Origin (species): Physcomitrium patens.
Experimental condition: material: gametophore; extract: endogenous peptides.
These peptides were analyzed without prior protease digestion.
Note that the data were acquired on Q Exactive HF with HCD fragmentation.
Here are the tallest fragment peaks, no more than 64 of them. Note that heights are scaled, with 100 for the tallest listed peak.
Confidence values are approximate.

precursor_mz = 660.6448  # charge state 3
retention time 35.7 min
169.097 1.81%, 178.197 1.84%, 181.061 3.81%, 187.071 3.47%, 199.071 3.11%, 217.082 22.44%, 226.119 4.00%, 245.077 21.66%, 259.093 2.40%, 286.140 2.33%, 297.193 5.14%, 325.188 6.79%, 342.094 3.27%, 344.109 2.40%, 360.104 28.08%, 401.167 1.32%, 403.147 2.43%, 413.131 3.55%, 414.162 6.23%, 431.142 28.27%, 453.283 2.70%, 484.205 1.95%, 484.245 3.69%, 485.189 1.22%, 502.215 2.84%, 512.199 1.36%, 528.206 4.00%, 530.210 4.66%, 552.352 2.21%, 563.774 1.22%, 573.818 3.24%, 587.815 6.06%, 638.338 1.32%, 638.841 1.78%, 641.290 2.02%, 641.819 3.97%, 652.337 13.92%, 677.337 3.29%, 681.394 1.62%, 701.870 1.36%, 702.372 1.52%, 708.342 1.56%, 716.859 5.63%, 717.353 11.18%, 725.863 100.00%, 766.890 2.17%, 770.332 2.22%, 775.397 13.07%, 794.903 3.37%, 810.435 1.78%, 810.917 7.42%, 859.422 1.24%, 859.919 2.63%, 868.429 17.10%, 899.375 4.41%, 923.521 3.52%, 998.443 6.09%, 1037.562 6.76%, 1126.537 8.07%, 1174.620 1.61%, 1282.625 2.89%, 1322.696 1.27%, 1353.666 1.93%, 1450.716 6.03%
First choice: DEDAVPAGVKVEEINHEE
P(correct): 99%
Modifications: none; Monoisotopic mass: 1978.9120 Da; Precursor mass error: +0.3 ppm; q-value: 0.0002; Measured neutral mass: 1978.913 Da
Peak annotations:
169.097 1.81% int(PA), 178.197 1.84% unknown, 181.061 3.81% unknown, 187.071 3.47% int(DA), 199.071 3.11% unknown, 217.082 22.44% a(2), 226.119 4.00% int(PAG), 245.077 21.66% b(2), 259.093 2.40% y(2)-H2O, 286.140 2.33% int(DAV), 297.193 5.14% unknown, 325.188 6.79% int(VPAG), 342.094 3.27% b(3)-H2O, 344.109 2.40% unknown, 360.104 28.08% b(3), 401.167 1.32% unknown, 403.147 2.43% a(4), 413.131 3.55% b(4)-H2O, 414.162 6.23% y(3), 431.142 28.27% b(4), 453.283 2.70% int(PAGVK), 484.205 1.95% unknown, 484.245 3.69% unknown, 485.189 1.22% unknown, 502.215 2.84% a(5), 512.199 1.36% b(5)-H2O, 528.206 4.00% y(4), 530.210 4.66% b(5), 552.352 2.21% int(PAGVKV), 563.774 1.22% y(9) 2+, 573.818 3.24% unknown, 587.815 6.06% unknown, 638.338 1.32% unknown, 638.841 1.78% unknown, 641.290 2.02% y(5), 641.819 3.97% y(11) 2+, 652.337 13.92% unknown, 677.337 3.29% y(12) 2+, 681.394 1.62% unknown, 701.870 1.36% unknown, 702.372 1.52% unknown, 708.342 1.56% unknown, 716.859 5.63% y(13)-H2O 2+, 717.353 11.18% y(13)-NH3 2+, 725.863 100.00% y(13) 2+, 766.890 2.17% y(14)-NH3 2+, 770.332 2.22% y(6), 775.397 13.07% y(14) 2+, 794.903 3.37% unknown, 810.435 1.78% unknown, 810.917 7.42% y(15) 2+, 859.422 1.24% y(16)-H2O 2+, 859.919 2.63% y(16)-NH3 2+, 868.429 17.10% y(16) 2+, 899.375 4.41% y(7), 923.521 3.52% unknown, 998.443 6.09% y(8), 1037.562 6.76% unknown, 1126.537 8.07% y(9), 1174.620 1.61% unknown, 1282.625 2.89% y(11), 1322.696 1.27% unknown, 1353.666 1.93% y(12), 1450.716 6.03% y(13)